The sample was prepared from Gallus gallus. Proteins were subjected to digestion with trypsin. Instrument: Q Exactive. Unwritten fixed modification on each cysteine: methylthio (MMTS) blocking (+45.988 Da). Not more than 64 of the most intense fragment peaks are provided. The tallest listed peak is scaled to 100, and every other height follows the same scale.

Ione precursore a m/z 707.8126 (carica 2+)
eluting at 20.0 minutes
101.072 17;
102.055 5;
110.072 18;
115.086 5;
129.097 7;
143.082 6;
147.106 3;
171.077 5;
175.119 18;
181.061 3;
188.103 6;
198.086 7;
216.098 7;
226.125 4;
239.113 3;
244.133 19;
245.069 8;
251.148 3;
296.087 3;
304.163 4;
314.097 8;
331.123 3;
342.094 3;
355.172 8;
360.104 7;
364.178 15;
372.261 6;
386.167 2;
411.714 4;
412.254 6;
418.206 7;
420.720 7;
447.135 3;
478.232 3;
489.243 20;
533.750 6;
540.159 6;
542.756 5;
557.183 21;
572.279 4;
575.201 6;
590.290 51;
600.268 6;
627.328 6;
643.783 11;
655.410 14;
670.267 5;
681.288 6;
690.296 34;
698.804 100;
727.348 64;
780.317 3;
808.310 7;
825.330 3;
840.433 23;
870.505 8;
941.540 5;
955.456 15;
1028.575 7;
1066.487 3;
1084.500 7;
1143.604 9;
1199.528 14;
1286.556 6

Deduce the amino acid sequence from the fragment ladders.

The 2+ precursor ion, m/z 707.8126, has neutral mass 1413.611 Da.

y-ion series, C-terminus onward, starting at 19.018 (water plus a proton):
y1 175.119: +156.101 = R
y2 304.163: +129.044 = E
y3 418.206: +114.043 = N
y4 489.243: +71.037 = A
y5 590.290: +101.047 = T
y6 727.348: +137.058 = H
y7 840.433: +113.085 = L/I
y8 955.456: +115.023 = D
y9 1084.500: +129.044 = E
y10 1199.528: +115.028 = D
y11 1286.556: +87.028 = S
Last y ion to whole peptide (MH+): 128.06 = Q

The b-ion series, read from the N-terminus, with a start of 1.007 (one proton):
b2 216.098: +215.091 = possibly N + T, or Q + S
b3 331.123: +115.025 = D
b5 575.201: +244.078 = possibly D + E, or M(+15.99) + P
b7 825.330: +250.129 = possibly H + L/I

The sequence assigned to this spectrum is QSDEDIHTANER, and its computed mass is 1413.612 Da. The steps do not tell L from I, so the letters chosen there are not shown by the ladders.

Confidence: almost certain
Matched peaks:
a1	101.072
imm E	102.055
imm H	110.072
y1	175.119
a2	188.103
b2-H2O	198.086
b2	216.098
int. HT	239.113
int. IH	251.148
y2	304.163
b3-NH3	314.097
b3	331.123
int. DED-H2O	342.094
y6-H2O(2+)	355.172
int. DED	360.104
y6(2+)	364.178
y7-H2O(2+)	411.714
y3	418.206
y7(2+)	420.720
int. SDED	447.135
y8(2+)	478.232
y4	489.243
y9-H2O(2+)	533.750
y9(2+)	542.756
b5-H2O	557.183
y5-H2O	572.279
b5	575.201
y5	590.290
y10(2+)	600.268
y11(2+)	643.783
b6-H2O	670.267
prec-H2O(2+)	698.804
y6	727.348
b7-NH3	808.310
b7	825.330
y7	840.433
y8	955.456
y9-H2O	1066.487
y9	1084.500
y10	1199.528
y11	1286.556